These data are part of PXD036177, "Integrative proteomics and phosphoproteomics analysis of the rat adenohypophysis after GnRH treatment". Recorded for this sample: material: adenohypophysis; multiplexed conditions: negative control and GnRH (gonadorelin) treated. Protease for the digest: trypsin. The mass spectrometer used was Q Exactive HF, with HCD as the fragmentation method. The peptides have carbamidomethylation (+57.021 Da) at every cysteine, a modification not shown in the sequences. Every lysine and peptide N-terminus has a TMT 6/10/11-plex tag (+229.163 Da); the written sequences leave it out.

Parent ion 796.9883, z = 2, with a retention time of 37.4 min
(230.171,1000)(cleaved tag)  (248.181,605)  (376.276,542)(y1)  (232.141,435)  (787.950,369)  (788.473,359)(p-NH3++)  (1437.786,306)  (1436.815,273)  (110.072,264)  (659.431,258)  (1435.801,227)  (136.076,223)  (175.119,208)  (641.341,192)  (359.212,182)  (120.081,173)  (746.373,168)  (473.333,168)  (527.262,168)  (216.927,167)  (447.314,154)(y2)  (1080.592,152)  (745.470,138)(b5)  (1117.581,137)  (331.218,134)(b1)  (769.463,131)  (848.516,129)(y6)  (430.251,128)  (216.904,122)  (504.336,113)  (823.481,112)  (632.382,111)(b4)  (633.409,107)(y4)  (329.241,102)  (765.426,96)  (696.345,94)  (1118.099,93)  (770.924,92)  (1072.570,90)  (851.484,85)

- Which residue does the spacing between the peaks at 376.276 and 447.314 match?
  The interval measures 71.038 and matches alanine (A), residue mass 71.037.

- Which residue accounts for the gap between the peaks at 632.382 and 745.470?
  The difference is 113.088, which corresponds to leucine or isoleucine (L/I), residue mass 113.084.

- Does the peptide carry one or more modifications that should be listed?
  No, none.

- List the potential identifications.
  TTSLLSQSVAK
Confidence: 0.99

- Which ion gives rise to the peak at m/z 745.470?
  The peak at m/z 745.470 is the ion b5, which here means the first 5 residues (TTSLL), charge 1+.